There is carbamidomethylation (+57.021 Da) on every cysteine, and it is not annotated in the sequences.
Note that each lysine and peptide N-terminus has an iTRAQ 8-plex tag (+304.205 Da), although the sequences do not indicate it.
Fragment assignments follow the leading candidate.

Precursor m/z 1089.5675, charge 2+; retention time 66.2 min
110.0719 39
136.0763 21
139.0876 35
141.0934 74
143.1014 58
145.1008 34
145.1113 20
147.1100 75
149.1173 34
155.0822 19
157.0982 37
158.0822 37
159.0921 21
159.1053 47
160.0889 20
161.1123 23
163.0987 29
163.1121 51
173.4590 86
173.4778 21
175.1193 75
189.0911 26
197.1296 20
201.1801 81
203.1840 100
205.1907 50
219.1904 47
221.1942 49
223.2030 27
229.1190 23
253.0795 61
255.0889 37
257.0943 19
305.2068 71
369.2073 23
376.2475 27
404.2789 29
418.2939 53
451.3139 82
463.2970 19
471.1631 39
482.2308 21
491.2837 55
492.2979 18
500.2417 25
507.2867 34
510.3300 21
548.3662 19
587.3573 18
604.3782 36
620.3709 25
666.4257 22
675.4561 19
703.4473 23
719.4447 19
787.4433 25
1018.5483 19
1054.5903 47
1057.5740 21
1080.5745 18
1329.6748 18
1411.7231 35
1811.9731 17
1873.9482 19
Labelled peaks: 175.1193 y1 | 587.3573 y5 | 787.4433 y7 | 1054.5903 y10 | 604.3782 b2 | 703.4473 b3 | 463.2970 a1 | 675.4561 a3 | 1057.5740 prec-CH4SO(2+) | 1080.5745 prec-H2O(2+) | 159.0921 imm. W
Match: WLVM[Oxidation]CNPGLAEVIAER, 90%
Calculated monoisotopic mass: 2177.1280 Da
Error: -3.5 ppm
Explained intensity: 14%
Stretches of unproven order: W1-L2, M4-N6, P7-L9, A10-E11, V12-E15

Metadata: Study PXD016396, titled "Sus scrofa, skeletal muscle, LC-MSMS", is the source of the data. Species: Sus scrofa domesticus. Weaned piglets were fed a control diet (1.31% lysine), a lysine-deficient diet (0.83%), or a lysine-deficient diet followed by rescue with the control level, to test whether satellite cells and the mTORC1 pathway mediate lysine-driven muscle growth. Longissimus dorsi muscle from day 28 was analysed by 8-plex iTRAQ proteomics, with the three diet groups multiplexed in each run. Experimental condition: run type: fraction series; strain: Duroc x Landrace x Large White crossbred; material: longissimus dorsi skeletal muscle; multiplexed diets: control (1.31% lysine), lysine deficiency (0.83% lysine), lysine rescue, pooled reference; fraction: 10. Cleaved with trypsin. Instrument: Orbitrap Fusion; fragmentation: HCD.